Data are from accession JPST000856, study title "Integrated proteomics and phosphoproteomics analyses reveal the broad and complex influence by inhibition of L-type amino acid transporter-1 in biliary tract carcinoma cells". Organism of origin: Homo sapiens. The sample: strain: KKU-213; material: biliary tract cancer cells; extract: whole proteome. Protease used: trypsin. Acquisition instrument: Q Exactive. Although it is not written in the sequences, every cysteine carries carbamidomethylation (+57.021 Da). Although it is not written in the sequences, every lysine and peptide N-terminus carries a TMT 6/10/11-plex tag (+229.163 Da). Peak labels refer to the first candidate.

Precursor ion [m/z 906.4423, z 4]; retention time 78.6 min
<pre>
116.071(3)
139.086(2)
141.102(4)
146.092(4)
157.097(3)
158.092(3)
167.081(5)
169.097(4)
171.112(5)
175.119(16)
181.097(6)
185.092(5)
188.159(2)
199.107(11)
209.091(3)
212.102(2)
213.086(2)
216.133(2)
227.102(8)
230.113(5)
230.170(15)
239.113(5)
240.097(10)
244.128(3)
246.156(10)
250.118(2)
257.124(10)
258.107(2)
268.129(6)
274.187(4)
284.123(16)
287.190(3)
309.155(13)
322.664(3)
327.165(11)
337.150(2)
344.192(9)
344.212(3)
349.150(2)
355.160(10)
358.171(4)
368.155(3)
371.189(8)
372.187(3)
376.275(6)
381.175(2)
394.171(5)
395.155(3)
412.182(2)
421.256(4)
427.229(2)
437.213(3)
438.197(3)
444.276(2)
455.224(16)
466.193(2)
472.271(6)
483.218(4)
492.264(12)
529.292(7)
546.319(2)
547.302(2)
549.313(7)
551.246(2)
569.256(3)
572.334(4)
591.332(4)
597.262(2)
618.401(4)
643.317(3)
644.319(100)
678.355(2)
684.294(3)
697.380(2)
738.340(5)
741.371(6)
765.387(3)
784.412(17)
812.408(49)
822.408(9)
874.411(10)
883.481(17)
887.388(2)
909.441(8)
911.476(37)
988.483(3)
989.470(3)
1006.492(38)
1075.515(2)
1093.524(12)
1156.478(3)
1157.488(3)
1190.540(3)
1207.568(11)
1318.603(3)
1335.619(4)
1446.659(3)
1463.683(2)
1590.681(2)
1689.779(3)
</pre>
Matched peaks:
175.119,y1 +R
274.187,y2 +V
421.256,y3 +F
549.313,y4 +Q
678.355,y5 +E
765.387,y6 +S
822.408,y7 +G
909.441,y8 +S
455.224,y8++
1006.492,y9 +P
1093.524,y10 +S
1207.568,y11 +N
1335.619,y12 +Q
1463.683,y13 +Q
1689.779,y15 +PE
287.190,b1 +G
344.212,b2 +G
472.271,b3 +Q
529.292,b4 +G
644.319,b5 +D
741.371,b6 +P
812.408,b7 +A
911.476,b8 +V
158.092,y1-NH3
988.483,y9-H2O
989.470,y9-NH3
1075.515,y10-H2O
1190.540,y11-NH3
1318.603,y12-NH3
1446.659,y13-NH3
444.276,a3
784.412,a7
883.481,a8
141.102,int PA-CO
157.097,int PS-CO
167.081,int PS-H2O
169.097,int PA
171.112,int AV
181.097,int PT-H2O
185.092,int PS
199.107,int PT
209.091,int PE-H2O
212.102,int TQ-H2O
213.086,int DP
227.102,int PE
230.113,int TQ
240.097,int EQ-H2O
257.124,int QQ
258.107,int EQ
284.123,int DPA
309.155,int PTQ-H2O
327.165,int PTQ
337.150,int PEQ-H2O
355.160,int PEQ
358.171,int TQQ
381.175,int PADP
412.182,int QPAD
483.218,int PEQQ
569.256,int PADPST
597.262,int PEQQN
684.294,int PEQQNS
230.170,whole tag
Suggested sequence: GGQGDPAVPTQQPADPSTPEQQNSPSGSEQFVR (probable, 90%)
Modified residues: only the fixed ones
Molecular formula: C149[13C]4H237N44[15N]O57
Matched intensity: 79%
From protein: Zinc finger protein 185 (ZNF185, O15231)
Species: Homo sapiens